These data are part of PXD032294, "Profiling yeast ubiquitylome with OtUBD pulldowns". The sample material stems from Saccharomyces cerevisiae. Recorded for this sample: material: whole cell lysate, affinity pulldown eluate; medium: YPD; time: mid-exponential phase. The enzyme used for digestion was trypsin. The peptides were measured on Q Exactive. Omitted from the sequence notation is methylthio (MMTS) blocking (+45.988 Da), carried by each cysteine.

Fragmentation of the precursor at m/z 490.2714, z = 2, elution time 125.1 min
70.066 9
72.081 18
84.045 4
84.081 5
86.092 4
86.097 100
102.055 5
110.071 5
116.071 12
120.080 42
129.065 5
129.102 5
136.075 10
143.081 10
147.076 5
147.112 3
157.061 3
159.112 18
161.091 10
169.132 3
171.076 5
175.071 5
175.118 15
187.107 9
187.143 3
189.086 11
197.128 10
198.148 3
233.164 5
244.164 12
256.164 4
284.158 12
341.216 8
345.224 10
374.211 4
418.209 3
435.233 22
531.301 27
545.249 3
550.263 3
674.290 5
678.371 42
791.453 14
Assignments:
175.118	y1 +R
345.224	y3 +GI
531.301	y4 +W
678.371	y5 +F
791.453	y6 +I
189.086	b2 +ST
171.076	b2-18
284.158	b3-18
161.091	a2
86.097	imm. L/I
120.080	imm. F
First choice: STIFWGIR
Conf.: 99%
Could also be: none found
Elemental formula: C47H70N12O11; Error: -0.5 ppm; Intensity explained: 56%; Backbone bonds with an ion: 5 of 7; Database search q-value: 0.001; Protein: Pre-mRNA-splicing helicase BRR2 (BRR2, P32639); Order not shown by the fragments: S1-T2, G6-I7